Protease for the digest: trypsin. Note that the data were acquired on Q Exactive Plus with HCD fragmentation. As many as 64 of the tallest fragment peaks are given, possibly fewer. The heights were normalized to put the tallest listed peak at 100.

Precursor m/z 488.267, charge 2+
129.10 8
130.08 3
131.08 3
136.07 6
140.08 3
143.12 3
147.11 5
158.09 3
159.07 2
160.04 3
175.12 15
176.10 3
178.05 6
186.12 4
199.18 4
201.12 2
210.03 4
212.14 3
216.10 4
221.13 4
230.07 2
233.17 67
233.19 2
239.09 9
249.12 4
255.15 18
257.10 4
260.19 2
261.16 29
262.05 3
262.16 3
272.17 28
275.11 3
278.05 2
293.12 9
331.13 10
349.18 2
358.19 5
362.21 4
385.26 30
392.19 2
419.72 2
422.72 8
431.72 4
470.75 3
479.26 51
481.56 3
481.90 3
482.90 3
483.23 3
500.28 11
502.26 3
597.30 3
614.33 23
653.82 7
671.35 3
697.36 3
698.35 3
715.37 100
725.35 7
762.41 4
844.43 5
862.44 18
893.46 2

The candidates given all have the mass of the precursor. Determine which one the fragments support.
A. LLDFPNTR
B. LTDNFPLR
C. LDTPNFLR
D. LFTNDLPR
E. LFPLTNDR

Candidate D. Matched b and y ions by option: 3 for A, 4 for B, 3 for C, 11 for D and 6 for E.

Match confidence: 0.99
Peaks accounted for: y1 175.12, y2 272.17, y3 385.26, y4 500.28, y5 614.33, y6 715.37, y6²⁺ 358.19, y7 862.44, y7²⁺ 431.72, b2 261.16, b3 362.21, y1-NH3 158.09, y2-NH3 255.15, y5-NH3 597.30, y6-H2O 697.36, y6-NH3 698.35, y6-H2O²⁺ 349.18, y7-H2O 844.43, y7-H2O²⁺ 422.72, a2 233.17, prec-H2O²⁺ 479.26, internal TN 216.10, internal FT 249.12, internal TND 331.13